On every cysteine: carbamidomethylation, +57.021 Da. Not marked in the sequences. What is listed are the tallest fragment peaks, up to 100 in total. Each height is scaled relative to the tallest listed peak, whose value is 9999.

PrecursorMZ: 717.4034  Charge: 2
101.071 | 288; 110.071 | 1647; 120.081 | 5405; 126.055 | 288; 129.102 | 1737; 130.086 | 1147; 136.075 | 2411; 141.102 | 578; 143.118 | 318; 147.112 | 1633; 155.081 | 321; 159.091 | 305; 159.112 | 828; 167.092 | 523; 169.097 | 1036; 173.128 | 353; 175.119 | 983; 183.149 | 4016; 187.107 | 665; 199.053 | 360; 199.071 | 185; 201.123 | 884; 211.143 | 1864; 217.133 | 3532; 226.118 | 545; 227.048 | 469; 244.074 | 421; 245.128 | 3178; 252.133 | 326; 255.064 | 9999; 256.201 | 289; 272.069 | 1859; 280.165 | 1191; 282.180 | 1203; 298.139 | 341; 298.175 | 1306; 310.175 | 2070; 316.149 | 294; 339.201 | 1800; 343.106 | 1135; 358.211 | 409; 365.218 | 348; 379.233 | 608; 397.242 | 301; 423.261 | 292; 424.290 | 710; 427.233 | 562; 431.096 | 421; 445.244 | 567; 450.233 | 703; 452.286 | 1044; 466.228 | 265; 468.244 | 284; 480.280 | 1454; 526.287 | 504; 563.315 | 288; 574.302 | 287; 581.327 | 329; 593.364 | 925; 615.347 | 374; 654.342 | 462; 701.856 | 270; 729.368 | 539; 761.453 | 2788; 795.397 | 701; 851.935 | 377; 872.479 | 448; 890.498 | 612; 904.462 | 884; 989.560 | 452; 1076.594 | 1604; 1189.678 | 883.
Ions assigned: 147.11 = y1+, 310.18 = y2+, 423.26 = y3+, 480.28 = y4+, 593.36 = y5+, 761.45 = y7+, 890.50 = y8+, 989.56 = y9+, 1076.59 = y10+, 1189.68 = y11+, 245.13 = b2+, 358.21 = b3+, 445.24 = b4+, 129.10 = y1-H2O+, 130.09 = y1-NH3+, 872.48 = y8-H2O+, 427.23 = b4-H2O+, 217.13 = a2+, 280.17 = PLS-H2O internal, 282.18 = PAL internal, 298.14 = EPA internal, 298.18 = PLS internal, 316.15 = SVE internal, 339.20 = PALG internal, 397.24 = PLSV internal, 452.29 = PALGI internal, 526.29 = PLSVE internal, 615.35 = PALGIY internal, 120.08 = immonium F, 136.08 = immonium Y
Likeliest peptide: FPLSVEPALGIYK [confident]
PTMs: none
Molecular formula: C70H108N14O18
Calculated mass: 1432.7966 Da
Intensity explained: 52%
Cleavages seen: 10 of 12
Measured neutral mass: 1432.792 Da
Stretches of unproven order: F1-P2, P7-A8

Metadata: Taxonomy: Rattus norvegicus. The study defines the protein composition of scent marks deposited by female rats and compares it with voided urine and clitoral gland extracts to identify the tissue origin of scent proteins. Samples come from Brown Norway and Wistar Han laboratory females and from wild-caught females, and were analysed by label-free quantitative proteomics. Recorded for this sample: method: nanoLC-MS/MS, data-dependent acquisition, label-free. The proteins had been digested by trypsin.